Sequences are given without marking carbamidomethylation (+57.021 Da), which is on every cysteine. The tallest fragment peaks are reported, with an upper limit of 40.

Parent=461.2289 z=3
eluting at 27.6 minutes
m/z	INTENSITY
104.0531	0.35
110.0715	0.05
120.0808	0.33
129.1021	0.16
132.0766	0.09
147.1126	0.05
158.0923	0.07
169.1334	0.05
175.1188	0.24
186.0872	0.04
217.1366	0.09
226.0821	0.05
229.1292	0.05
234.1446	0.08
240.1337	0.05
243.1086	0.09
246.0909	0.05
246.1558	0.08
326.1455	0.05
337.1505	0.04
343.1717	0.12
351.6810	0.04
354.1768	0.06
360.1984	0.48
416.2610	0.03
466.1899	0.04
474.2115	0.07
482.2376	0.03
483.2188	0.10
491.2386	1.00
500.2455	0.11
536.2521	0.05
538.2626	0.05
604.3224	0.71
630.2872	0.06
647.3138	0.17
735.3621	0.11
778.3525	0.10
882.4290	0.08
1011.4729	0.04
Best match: NQKEFMLMNAR
P(correct): 99%
Other possibilities: none
Calculated monoisotopic mass: 1380.6642 Da
Matched intensity: 84%
Bond coverage: 9 of 10
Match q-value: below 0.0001
From protein: Plasminogen receptor (KT) (PLGRKT, Q9HBL7)
Position in protein: 15-25
Observed mass: 1380.665 Da
Identified fragments:
104.05: imm M
120.08: imm F
158.09: y1-NH3
175.12: y1
186.09: int(NA)
226.08: b2-NH3
229.13: y2-NH3
243.11: b2
246.09: int(MN)
246.16: y2
343.17: y3-NH3
354.18: b3-NH3
360.20: y3
474.21: y4-NH3
482.24: b4-H2O
483.22: b4-NH3
491.24: y4
500.25: b4
536.25: int(KEFM)
604.32: y5
630.29: b5-NH3
647.31: b5
735.36: y6
778.35: b6
882.43: y7
1011.47: y8

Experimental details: Origin (species): Homo sapiens. Deep label-free proteomics of cardiac biopsies taken during mitral valve surgery from patients with mitral valve regurgitation and dilated left atrium but no atrial fibrillation, comparing right atrium, left atrium and left ventricle. These runs cover only right atrial biopsies from three individuals, each pre-fractionated into 12 high-pH fractions. Recorded for this sample: material: right atrium biopsy; clinical group: mitral valve regurgitation; fraction: 6. Proteolysis: trypsin. How were the spectra acquired? On Q Exactive, using HCD.